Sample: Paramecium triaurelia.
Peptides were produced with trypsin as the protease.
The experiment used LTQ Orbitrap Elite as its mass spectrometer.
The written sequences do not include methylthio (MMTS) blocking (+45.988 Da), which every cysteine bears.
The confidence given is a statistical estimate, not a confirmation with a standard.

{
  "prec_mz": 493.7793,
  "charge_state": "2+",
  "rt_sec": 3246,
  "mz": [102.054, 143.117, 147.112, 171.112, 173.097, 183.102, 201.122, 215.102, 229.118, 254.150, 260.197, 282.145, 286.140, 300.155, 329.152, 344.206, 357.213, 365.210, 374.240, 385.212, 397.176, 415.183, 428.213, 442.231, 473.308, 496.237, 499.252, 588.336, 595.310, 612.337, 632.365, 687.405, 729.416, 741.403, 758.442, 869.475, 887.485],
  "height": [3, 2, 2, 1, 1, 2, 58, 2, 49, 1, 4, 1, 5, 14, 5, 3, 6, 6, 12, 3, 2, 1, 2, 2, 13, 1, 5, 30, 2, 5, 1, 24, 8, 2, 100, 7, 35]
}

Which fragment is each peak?
758.442 = y(7) | 201.122 = a(2) | 229.118 = b(2) | 887.485 = y(8) | 588.336 = y(5) | 687.405 = y(6) | 300.155 = b(3) | 473.308 = y(4) | 374.240 = y(3) | 869.475 = y(8)-H2O | 357.213 = y(3)-NH3 | 286.140 = int(AVD) | 260.197 = y(2) | 102.054 = imm(E) | 344.206 = y(6) 2+ | 442.231 = int(DVNL) | 143.117 = int(AV-CO) | 147.112 = y(1) | 215.102 = int(VD) | 428.213 = int(VDVN) | 595.310 = b(6)-H2O | 496.237 = b(5)-H2O | 415.183 = int(EAVD) | 171.112 = int(AV) | 282.145 = b(3)-H2O

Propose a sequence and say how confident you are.
VEAVDVNLK
Chance of being right: 0.99

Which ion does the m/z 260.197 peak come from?
The signal at m/z 260.197 is annotated y(2): the last 2 residues (LK), charge 1+.

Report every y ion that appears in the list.
y1, y2, y3, y4, y5, y6, y7 and y8.

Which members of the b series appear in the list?
b2 and b3.